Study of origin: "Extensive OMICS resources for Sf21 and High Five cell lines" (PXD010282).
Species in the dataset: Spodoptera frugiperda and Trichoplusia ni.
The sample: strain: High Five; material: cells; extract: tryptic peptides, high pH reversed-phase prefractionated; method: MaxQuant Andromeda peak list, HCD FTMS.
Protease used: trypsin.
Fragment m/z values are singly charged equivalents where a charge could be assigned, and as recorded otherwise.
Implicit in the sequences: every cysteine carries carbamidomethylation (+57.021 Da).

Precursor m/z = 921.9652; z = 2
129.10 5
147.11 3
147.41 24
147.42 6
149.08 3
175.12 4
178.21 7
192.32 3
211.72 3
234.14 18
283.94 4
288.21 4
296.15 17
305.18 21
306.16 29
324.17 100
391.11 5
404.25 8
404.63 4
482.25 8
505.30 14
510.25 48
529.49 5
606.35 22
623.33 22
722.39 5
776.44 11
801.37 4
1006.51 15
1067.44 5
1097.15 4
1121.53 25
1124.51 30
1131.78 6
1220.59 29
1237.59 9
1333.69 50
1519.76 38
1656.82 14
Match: SVHWIVDDDGITTVASK (99%)
Share of listed intensity explained: 83%; Cleavages seen: 14 of 16; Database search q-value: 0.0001; Protein: Protein suppressor of forked (LOC113502731, A0A7E5WIN8); Protein's organism: Trichoplusia ni; Neutral mass: 1841.916 Da; Order not fixed by the main ion series: S1-V2
Ion assignments:
mz,ion
129.10,y1-H2O
147.11,y1
234.14,y2
305.18,y3
306.16,b3-H2O
324.17,b3
404.25,y4
482.25,a4
505.30,y5
510.25,b4
606.35,y6
623.33,b5
722.39,b6
776.44,y8
1006.51,y10
1121.53,y11
1124.51,b10
1220.59,y12
1237.59,b11
1333.69,y13
1519.76,y14
1656.82,y15